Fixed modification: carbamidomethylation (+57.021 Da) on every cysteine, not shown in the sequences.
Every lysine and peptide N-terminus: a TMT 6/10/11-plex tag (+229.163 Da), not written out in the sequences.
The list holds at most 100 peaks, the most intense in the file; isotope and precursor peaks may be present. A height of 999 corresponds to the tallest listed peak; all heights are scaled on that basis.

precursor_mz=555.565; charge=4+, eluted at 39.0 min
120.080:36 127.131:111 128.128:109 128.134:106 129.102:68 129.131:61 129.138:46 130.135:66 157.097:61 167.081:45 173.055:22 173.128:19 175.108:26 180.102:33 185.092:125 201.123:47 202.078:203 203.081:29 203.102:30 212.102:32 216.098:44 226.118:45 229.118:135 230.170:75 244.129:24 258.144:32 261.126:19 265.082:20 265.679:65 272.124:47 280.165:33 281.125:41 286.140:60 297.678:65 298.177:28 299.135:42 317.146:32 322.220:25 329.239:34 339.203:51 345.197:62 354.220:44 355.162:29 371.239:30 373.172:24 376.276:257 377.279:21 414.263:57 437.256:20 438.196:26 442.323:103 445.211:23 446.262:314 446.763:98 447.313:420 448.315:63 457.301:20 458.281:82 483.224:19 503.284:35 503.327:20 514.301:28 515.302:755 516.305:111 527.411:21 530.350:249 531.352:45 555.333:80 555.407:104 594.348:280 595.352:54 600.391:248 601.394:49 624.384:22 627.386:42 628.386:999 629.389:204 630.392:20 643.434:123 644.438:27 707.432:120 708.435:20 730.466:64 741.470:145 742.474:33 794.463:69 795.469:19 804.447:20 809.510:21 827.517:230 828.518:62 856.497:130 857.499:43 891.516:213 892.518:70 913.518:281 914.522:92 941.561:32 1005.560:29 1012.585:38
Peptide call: DLGILDGVTTNPSLM[Oxidation]AK
Probability correct: 99%
Modified residues: oxidation on M15; Intensity explained: 88%; Measured neutral mass: 2218.231 Da
What each peak is: 127.13 = reporter | 128.13 = reporter | 128.13 = reporter | 129.10 = int(GV-CO) | 129.13 = reporter | 129.14 = reporter | 130.14 = reporter | 157.10 = int(GV) | 167.08 = int(PS-H2O) | 173.06 = int(DG) | 173.13 = int(VT-CO) | 175.11 = int(TT-CO) | 185.09 = int(PS) | 201.12 = int(VT) | 203.10 = int(TT) | 212.10 = int(NP) | 216.10 = int(TN) | 229.12 = int(LD) | 230.17 = intact tag | 258.14 = int(GVT) | 261.13 = int(LM[Oxidation]) | 265.68 = y3-CH4SO++ | 272.12 = int(DGV) | 280.17 = int(PSL-H2O) | 281.13 = int(NPS-H2O) | 286.14 = int(LDG) | 297.68 = y3++ | 298.18 = int(PSL) | 299.14 = int(NPS) | 317.15 = int(TTN) | 322.22 = y4-CH4SO++ | 345.20 = b1 | 354.22 = y4++ | 373.17 = int(DGVT) | 376.28 = y1 | 377.28 = y1 13C | 414.26 = y6-CH4SO++ | 437.26 = y6-H2O++ | 445.21 = int(PSLM[Oxidation]) | 446.26 = y6++ | 446.76 = y6++ 13C | 447.31 = y2 | 448.32 = y2 13C | 458.28 = b2 | 503.28 = y7++ | 515.30 = b3 | 516.31 = b3 13C | 530.35 = y3-CH4SO | 531.35 = y3-CH4SO 13C | 594.35 = y3 | 595.35 = y3 13C | 600.39 = a4 | 601.39 = a4 13C | 628.39 = b4 | 629.39 = b4 13C | 630.39 = b4 13C2 | 643.43 = y4-CH4SO | 644.44 = y4-CH4SO 13C | 707.43 = y4 | 708.44 = y4 13C | 730.47 = y5-CH4SO | 741.47 = b5 | 742.47 = b5 13C | 794.46 = y5 | 795.47 = y5 13C | 827.52 = y6-CH4SO | 828.52 = y6-CH4SO 13C | 856.50 = b6 | 857.50 = b6 13C | 891.52 = y6 | 892.52 = y6 13C | 913.52 = b7 | 914.52 = b7 13C | 941.56 = y7-CH4SO | 1005.56 = y7 | 1012.59 = b8

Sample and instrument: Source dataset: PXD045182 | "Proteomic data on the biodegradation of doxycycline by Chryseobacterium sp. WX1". The sample originates from Chryseobacterium sp. P567. Recorded for this sample: strain: WX1; material: cells; time: 24 h; medium: doxycycline degradation medium. Proteins were proteolysed with trypsin. Instrument: Orbitrap Exploris 480 (fragmentation by HCD).